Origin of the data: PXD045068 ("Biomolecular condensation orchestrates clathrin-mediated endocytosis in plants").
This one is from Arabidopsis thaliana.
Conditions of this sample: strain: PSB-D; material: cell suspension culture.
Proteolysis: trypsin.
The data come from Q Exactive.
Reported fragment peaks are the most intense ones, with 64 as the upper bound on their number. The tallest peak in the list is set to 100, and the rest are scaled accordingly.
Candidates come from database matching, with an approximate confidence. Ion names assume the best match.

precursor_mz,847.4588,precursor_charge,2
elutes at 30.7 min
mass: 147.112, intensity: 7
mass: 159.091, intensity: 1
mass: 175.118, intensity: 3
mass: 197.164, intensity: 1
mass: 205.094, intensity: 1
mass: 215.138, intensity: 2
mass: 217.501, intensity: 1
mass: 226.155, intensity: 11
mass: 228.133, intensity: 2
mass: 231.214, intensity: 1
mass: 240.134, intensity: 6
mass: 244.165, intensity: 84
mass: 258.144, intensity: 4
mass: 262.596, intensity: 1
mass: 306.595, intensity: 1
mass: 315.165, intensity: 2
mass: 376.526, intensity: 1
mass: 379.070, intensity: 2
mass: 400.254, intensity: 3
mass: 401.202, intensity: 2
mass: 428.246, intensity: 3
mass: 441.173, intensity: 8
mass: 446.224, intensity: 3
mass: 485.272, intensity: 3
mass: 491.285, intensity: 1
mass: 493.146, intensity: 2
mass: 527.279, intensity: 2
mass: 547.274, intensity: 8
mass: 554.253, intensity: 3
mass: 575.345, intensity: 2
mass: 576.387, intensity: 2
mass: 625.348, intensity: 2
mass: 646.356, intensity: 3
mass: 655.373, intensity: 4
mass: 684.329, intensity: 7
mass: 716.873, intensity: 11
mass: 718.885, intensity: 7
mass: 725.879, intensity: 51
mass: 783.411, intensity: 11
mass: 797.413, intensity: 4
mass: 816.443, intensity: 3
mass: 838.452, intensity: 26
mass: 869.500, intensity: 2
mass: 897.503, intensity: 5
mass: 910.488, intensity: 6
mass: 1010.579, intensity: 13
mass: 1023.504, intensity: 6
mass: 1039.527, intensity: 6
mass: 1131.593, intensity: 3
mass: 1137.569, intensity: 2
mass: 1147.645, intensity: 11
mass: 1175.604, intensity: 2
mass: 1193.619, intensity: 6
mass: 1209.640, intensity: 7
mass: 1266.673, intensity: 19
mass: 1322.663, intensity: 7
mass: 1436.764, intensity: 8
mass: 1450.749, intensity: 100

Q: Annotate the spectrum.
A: 147.112 -> y1 +K, 244.165 -> y2 +P, 446.224 -> y4 +SD, 547.274 -> y5 +T, 684.329 -> y6 +H, 797.413 -> y7 +L, 910.488 -> y8 +L, 1039.527 -> y9 +E, 1209.640 -> y11 +GL, 1266.673 -> y12 +G, 1436.764 -> y14 +GL, 718.885 -> y14²⁺, 783.411 -> y15²⁺ +E, 258.144 -> b2 +KE, 315.165 -> b3 +G, 428.246 -> b4 +L, 485.272 -> b5 +G, 655.373 -> b7 +GL, 897.503 -> b9 +EL, 1010.579 -> b10 +L, 1147.645 -> b11 +H, 1450.749 -> b14 +TSD, 725.879 -> b14²⁺, 226.155 -> y2-H2O, 240.134 -> b2-H2O, 716.873 -> b14-H2O²⁺, 400.254 -> a4, 838.452 -> prec-H2O²⁺, 228.133 -> internal GLG, 441.173 -> internal HTSD

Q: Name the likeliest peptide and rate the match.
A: KEGLGGLELLHTSDPK, 0.99

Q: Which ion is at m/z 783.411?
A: The ion at m/z 783.411 is y15²⁺, corresponding to the last 15 residues (EGLGGLELLHTSDPK), charge 2+.